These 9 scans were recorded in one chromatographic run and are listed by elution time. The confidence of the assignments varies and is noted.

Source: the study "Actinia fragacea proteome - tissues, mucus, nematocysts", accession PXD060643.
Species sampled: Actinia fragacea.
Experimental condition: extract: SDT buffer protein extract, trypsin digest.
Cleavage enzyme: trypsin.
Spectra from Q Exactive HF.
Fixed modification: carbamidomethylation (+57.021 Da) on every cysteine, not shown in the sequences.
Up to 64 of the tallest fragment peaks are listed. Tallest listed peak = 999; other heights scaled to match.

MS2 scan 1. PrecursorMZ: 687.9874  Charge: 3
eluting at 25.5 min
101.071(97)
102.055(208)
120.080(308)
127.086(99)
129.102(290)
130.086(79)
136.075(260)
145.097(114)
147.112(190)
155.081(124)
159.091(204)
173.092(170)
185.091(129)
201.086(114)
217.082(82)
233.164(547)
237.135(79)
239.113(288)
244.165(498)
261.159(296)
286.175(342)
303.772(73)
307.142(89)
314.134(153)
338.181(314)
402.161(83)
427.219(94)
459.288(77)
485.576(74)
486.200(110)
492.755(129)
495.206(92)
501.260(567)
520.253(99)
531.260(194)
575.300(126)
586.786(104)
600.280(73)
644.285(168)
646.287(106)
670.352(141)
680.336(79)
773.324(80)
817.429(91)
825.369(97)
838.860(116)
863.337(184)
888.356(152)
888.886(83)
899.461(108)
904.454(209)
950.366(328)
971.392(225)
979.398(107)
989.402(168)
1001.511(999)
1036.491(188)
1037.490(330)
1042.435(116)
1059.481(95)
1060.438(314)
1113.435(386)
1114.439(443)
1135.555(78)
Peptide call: KEGEEAEDTAPSELTTEPK at M+1, probability 0.99
Chemical formula: C85H137N21O38
Calculated mass: 2059.9433 Da
Bonds covered: 10 of 18
Fragment assignments:
ion	m/z
y9	1001.511
y9²⁺	501.260
y2	244.165
b10	1060.438
y1-H2O	129.102
b9-H2O	971.392
y8	904.454
imm E	102.055
y1	147.112
b6	644.285
b9	989.402
b6-NH3²⁺	314.134
b8	888.356
y5	575.300
b10-H2O	1042.435
b9-H2O²⁺	486.200
internal PSEL	427.219
b9²⁺	495.206
y7	817.429
b7	773.324
y1-NH3	130.086

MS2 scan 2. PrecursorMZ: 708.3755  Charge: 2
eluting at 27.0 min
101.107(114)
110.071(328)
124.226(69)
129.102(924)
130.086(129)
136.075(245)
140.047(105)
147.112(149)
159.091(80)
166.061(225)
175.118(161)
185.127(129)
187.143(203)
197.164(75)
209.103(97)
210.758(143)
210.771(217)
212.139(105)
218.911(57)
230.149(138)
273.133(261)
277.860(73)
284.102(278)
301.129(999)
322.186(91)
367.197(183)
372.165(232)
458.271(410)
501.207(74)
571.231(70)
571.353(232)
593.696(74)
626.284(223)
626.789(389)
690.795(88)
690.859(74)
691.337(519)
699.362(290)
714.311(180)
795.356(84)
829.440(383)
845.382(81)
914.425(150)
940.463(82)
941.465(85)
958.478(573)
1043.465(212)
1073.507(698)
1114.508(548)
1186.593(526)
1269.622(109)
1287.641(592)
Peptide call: KTIDEED[Methyl]LPVSR, probability 0.55; or KTIDEE[Methyl]DLPVSR, probability 0.35
Fragment assignments (first sequence):
ion	m/z
y9	1073.507
y11	1287.641
b8	958.478
y10	1186.593
y4	458.271
y7	829.440
prec-H2O²⁺	699.362
y5	571.353
y1	175.118
b2	230.149
a1	101.107
y11-H2O	1269.622
b2-H2O	212.139
b8-H2O M+1	941.465
b8-H2O	940.463
b7	845.382

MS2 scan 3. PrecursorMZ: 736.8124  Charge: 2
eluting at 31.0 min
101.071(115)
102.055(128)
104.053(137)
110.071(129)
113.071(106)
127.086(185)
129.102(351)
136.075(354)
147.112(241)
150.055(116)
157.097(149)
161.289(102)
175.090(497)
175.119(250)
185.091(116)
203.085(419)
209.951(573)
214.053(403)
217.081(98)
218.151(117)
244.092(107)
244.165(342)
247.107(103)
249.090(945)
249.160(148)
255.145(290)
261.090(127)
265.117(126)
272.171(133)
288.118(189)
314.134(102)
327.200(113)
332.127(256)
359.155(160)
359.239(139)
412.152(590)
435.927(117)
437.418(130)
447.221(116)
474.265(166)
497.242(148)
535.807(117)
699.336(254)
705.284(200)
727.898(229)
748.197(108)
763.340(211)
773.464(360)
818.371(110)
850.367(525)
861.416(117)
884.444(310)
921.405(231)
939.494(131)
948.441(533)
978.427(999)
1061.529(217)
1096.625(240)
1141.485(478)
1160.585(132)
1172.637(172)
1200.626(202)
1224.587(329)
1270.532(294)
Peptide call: AMEYGASCEDIAR, probability 0.99
Chemical formula: C59H93N17O23S2
Calculated mass: 1471.6072 Da
Bonds covered: 9 of 12
Fragment assignments:
ion	m/z
y9	978.427
y7	850.367
a2	175.090
y10	1141.485
b2	203.085
imm Y	136.075
y11	1270.532
b3	332.127
y1	175.119
y8	921.405
y6	763.340
y4	474.265
y3	359.239
imm M	104.053
imm E	102.055

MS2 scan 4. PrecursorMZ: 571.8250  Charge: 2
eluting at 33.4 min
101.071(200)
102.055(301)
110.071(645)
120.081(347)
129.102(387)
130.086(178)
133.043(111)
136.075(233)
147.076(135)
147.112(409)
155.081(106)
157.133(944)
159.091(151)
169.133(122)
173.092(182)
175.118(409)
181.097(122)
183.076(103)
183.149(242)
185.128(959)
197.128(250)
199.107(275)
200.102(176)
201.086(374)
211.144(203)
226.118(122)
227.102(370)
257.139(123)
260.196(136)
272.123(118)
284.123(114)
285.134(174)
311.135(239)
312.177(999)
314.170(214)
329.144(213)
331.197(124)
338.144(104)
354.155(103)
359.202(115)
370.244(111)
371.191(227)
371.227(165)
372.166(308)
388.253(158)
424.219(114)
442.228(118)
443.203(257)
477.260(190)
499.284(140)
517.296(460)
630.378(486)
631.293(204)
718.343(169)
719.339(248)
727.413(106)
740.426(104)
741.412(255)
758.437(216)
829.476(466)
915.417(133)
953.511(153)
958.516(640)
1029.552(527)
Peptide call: not identified

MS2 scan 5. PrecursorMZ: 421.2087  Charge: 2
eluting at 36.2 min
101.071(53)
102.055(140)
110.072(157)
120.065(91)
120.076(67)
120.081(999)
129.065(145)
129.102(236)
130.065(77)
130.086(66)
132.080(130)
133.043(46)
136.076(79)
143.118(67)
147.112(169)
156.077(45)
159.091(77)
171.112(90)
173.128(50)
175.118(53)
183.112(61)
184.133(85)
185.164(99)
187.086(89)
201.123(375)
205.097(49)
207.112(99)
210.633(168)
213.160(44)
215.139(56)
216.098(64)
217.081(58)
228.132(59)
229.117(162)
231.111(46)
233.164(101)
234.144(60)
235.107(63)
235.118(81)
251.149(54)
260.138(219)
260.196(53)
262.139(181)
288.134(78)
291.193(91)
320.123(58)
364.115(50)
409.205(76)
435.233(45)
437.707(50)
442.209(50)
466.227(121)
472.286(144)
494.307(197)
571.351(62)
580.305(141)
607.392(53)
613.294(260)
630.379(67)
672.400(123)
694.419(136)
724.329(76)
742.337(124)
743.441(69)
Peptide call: VEFGFDK, probability 0.99
Chemical formula: C40H56N8O12
Calculated mass: 840.4018 Da
Bonds covered: 6 of 6
Fragment assignments:
ion	m/z
imm F	120.081
a2	201.123
y5	613.294
y1-H2O	129.102
y2	262.139
y1	147.112
b2	229.117
imm E	102.055
y6	742.337
y4	466.227
y3	409.205
y6-H2O	724.329
y1-NH3	130.086
internal GFD	320.123

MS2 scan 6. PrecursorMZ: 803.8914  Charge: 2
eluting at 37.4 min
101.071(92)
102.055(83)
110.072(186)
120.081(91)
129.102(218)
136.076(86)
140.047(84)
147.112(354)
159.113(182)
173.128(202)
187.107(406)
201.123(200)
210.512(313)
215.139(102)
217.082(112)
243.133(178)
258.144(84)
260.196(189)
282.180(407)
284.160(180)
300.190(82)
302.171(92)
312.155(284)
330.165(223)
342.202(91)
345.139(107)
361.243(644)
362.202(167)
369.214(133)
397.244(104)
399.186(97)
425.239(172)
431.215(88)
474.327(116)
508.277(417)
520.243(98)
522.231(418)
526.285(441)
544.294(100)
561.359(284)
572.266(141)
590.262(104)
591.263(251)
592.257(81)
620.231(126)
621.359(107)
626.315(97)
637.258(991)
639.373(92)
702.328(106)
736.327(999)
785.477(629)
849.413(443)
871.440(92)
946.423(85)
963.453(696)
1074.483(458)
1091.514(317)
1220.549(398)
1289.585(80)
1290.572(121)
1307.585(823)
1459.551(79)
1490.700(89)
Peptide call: VSLSEQNLVDCSQK, probability 0.99
Chemical formula: C65H111N19O26S
Calculated mass: 1605.7668 Da
Bonds covered: 11 of 13
Fragment assignments:
ion	m/z
y6	736.327
y5	637.258
y11	1307.585
y8	963.453
y9-NH3	1074.483
y7	849.413
y4	522.231
b3-H2O	282.180
b2	187.107
y10	1220.549
y1	147.112
y9	1091.514
internal LSE-H2O	312.155
internal LSE	330.165
y1-H2O	129.102
internal SL-CO	173.128
internal SL	201.123
a2	159.113
y3	362.202
b4-H2O	369.214
y5-NH3	620.231
internal SE	217.082
internal SEQ	345.139
y12-NH3²⁺	702.328
b6-H2O	626.315
b8	871.440
imm Q	101.071
y8-NH3	946.423
y2-NH3	258.144
imm E	102.055
b3	300.190
y11-H2O	1289.585

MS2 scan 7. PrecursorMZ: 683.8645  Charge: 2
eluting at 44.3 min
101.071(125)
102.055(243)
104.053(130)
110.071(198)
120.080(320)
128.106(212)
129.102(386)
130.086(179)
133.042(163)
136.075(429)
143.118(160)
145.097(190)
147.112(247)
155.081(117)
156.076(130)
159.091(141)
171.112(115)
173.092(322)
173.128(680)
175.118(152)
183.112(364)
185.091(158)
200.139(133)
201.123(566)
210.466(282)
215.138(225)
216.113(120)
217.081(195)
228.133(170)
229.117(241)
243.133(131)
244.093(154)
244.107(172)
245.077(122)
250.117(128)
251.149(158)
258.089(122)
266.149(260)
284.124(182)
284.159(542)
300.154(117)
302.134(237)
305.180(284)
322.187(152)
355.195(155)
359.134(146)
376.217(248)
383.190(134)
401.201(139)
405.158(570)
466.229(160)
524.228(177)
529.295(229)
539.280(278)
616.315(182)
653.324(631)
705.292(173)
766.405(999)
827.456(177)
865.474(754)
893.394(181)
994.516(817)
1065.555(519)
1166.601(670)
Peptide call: VTTAEVLNYASAK, probability 0.99
Chemical formula: C60H99N15O21
Calculated mass: 1365.7140 Da
Bonds covered: 10 of 12
Fragment assignments:
ion	m/z
y7	766.405
y9	994.516
y8	865.474
a2	173.128
y11	1166.601
y6	653.324
b2	201.123
b3-H2O	284.159
y10	1065.555
imm Y	136.075
y1-H2O	129.102
b2-H2O	183.112
internal TA	173.092
y3	305.180
y5	539.280
y4	376.217
y1	147.112
imm E	102.055
internal EV	229.117
internal TAE	302.134
internal TA-CO	145.097
internal TAE-H2O	284.124
y1-NH3	130.086
internal LN	228.133
b4-H2O	355.195
internal TAEV	401.201
y2-H2O	200.139
internal TA-H2O	155.081
internal AEV	300.154

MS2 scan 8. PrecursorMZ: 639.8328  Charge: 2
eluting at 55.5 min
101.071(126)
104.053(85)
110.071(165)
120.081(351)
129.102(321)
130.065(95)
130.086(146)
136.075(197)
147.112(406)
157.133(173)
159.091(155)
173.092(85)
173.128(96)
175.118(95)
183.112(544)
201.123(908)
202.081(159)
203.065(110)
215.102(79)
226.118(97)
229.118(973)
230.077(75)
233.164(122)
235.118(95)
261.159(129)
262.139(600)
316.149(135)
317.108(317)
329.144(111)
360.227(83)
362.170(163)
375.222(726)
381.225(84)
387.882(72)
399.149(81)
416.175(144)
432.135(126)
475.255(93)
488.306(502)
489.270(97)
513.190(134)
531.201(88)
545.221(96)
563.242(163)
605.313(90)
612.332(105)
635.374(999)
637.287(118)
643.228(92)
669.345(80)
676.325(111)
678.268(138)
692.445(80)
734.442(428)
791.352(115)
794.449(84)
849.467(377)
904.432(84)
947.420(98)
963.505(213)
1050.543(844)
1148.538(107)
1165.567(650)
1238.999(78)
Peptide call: LDSNDVFILDK, probability 0.99
Chemical formula: C57H91N13O20
Calculated mass: 1277.6503 Da
Bonds covered: 10 of 10
Fragment assignments:
ion	m/z
y5	635.374
b2	229.118
a2	201.123
y9	1050.543
y3	375.222
y10	1165.567
y2	262.139
y4	488.306
y6	734.442
y1	147.112
y7	849.467
imm F	120.081
y1-H2O	129.102
internal DSN	317.108
y8	963.505
internal DVF	362.170
internal SN	202.081
y1-NH3	130.086
internal SNDV	416.175
b3	316.149
internal FI	261.159
internal DSND	432.135
internal FI-CO	233.164
b7	791.352
internal NDV	329.144
internal DS	203.065
y10-NH3	1148.538
internal FILD	489.270
b5	545.221
internal DVFI	475.255
b8	904.432
internal VFI	360.227
internal DV	215.102
internal ND	230.077

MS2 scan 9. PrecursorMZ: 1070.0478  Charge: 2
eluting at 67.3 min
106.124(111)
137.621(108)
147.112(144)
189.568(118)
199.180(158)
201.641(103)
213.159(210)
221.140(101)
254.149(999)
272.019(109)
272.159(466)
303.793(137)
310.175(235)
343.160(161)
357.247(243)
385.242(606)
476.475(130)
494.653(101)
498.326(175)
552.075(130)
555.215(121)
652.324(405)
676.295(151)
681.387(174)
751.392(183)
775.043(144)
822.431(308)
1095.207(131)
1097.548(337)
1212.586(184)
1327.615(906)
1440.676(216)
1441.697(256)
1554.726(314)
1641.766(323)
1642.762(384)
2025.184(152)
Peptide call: TTVLLGNIN[Deamidated]DFQAVNEVYK, probability 0.98
Chemical formula: C96H151N23O32
Calculated mass: 2138.0896 Da
Bonds covered: 10 of 18
Fragment assignments:
ion	m/z
y11	1327.615
y5	652.324
y9	1097.548
y13	1554.726
y7	822.431
y2	310.175
y12	1440.676
y10	1212.586
y6	751.392
b7-H2O	681.387
internal NIN[Deamidated]	343.160
y1	147.112